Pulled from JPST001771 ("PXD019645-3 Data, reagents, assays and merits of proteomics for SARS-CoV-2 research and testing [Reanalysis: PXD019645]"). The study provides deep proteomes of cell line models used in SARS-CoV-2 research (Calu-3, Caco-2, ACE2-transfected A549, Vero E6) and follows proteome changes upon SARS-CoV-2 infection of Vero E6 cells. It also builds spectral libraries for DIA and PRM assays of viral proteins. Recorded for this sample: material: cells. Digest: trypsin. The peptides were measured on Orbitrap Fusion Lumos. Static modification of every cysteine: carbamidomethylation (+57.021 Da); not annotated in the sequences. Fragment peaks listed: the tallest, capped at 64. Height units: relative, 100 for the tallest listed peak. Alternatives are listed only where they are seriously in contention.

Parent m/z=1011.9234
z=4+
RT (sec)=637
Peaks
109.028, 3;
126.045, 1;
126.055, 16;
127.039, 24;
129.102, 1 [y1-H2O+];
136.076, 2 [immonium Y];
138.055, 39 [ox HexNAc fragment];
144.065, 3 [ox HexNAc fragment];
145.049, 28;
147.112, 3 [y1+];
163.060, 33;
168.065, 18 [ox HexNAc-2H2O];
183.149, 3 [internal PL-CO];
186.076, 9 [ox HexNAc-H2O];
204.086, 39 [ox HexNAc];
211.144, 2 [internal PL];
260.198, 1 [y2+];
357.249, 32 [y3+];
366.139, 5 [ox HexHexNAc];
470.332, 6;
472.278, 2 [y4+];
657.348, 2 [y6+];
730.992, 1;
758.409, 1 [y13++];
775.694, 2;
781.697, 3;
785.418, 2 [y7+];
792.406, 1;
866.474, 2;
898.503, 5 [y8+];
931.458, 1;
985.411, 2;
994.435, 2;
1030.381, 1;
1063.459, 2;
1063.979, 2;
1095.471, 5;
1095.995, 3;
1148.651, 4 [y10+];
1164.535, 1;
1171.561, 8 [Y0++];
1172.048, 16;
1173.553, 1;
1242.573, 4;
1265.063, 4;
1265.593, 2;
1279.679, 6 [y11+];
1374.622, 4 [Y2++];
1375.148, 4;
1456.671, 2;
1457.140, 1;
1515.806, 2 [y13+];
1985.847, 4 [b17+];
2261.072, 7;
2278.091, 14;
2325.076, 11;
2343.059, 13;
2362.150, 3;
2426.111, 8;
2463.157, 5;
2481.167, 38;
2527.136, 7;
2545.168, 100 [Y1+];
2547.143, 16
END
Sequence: YGN[+1702.5813]M[+15.9949]TEDHVMHLLQNADPLK, probability 90%
Mods: an N-glycan of composition HexNAc2Hex8 on N3 and oxidation on M4
Monoisotopic mass: 4043.6644 Da
Precursor mass error: +0.0 ppm
Bonds covered: 10 of 19
Stretches of unproven order: Y1-D7, H8-V9, H11-L12, N15-A16